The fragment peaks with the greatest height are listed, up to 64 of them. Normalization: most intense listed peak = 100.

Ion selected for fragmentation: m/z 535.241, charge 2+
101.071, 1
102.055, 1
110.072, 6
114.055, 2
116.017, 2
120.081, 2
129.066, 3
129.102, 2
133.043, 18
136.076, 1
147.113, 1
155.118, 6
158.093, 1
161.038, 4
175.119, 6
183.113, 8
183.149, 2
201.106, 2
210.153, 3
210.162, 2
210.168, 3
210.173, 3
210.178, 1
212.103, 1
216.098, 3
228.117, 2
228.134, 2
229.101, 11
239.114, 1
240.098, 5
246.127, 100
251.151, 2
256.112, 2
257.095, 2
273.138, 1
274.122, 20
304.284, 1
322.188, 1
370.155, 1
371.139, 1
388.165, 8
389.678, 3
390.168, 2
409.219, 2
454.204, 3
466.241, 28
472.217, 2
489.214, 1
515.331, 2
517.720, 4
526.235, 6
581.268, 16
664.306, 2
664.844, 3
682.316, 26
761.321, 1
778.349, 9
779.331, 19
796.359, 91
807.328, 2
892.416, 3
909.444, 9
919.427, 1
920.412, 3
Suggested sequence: C[Carbamidomethyl]LNTDGSFR (50%); else C[Carbamidomethyl]INTDGSFR (50%)
Leucine and isoleucine cannot be told apart here.
Marked peaks (top candidate):
120.081,immonium F
133.043,a1
158.093,y1-NH3
175.119,y1
216.098,NT internal
228.134,LN internal
246.127,a2
256.112,b2-H2O
274.122,b2
322.188,y2
370.155,b3-H2O
371.139,b3-NH3
388.165,b3
389.678,y7-H2O++
390.168,y7-NH3++
409.219,y3
466.241,y4
489.214,b4
526.235,prec-H2O++
581.268,y5
664.306,y6-H2O
682.316,y6
778.349,y7-H2O
779.331,y7-NH3
796.359,y7
892.416,y8-NH3
909.444,y8

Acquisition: Organism: Homo sapiens. Sample details: strain: U2OS; material: cells; method: Q Exactive HF; fraction: F2. Proteins were proteolysed with trypsin. Peptides were fragmented with HCD.